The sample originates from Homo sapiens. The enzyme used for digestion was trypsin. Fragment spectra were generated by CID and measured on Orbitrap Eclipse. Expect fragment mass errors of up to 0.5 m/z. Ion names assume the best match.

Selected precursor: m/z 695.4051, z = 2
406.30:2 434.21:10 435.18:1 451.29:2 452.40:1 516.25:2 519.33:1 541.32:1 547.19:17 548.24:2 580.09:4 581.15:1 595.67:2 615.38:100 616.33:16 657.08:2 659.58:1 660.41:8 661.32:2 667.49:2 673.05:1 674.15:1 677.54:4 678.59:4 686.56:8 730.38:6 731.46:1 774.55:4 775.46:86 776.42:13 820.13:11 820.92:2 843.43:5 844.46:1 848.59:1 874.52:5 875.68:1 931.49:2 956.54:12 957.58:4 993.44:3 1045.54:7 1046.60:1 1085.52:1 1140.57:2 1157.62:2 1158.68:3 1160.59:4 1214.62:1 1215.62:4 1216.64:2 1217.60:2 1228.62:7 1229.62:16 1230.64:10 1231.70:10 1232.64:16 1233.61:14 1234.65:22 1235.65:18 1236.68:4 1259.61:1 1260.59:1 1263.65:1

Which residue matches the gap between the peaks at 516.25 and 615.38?
The two peaks differ by 99.13; this matches valine (V), residue mass 99.07.

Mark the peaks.
434.21 is b1 | 435.18 is b1 isotope | 516.25 is y5 | 547.19 is b2 | 548.24 is b2 isotope | 615.38 is y6 | 616.33 is y6 isotope | 660.41 is b3 | 661.32 is b3 isotope | 686.56 is prec-H2O++ | 730.38 is y7 | 731.46 is y7 isotope | 775.46 is b4 | 776.42 is b4 isotope | 843.43 is y8 | 844.46 is y8 isotope | 874.52 is b5 | 875.68 is b5 isotope | 956.54 is y9 | 957.58 is y9 isotope | 1045.54 is b7 | 1046.60 is b7 isotope | 1140.57 is b8-H2O | 1158.68 is b8 | 1215.62 is b9 | 1216.64 is b9 isotope

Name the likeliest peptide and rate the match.
(tmtpro)-ELLDVGNIGR
Certainty: firm, 99%
Next best: -

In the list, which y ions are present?
y5, y6, y7, y8 and y9.

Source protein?
1-phosphatidylinositol 4,5-bisphosphate phosphodiesterase beta-1 (PLCB1, Q9NQ66), residues 88 to 97.

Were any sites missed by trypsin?
Zero.

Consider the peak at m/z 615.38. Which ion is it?
m/z: 615.38 | Ion: y6 | Description: the last 6 residues (VGNIGR), charge 1+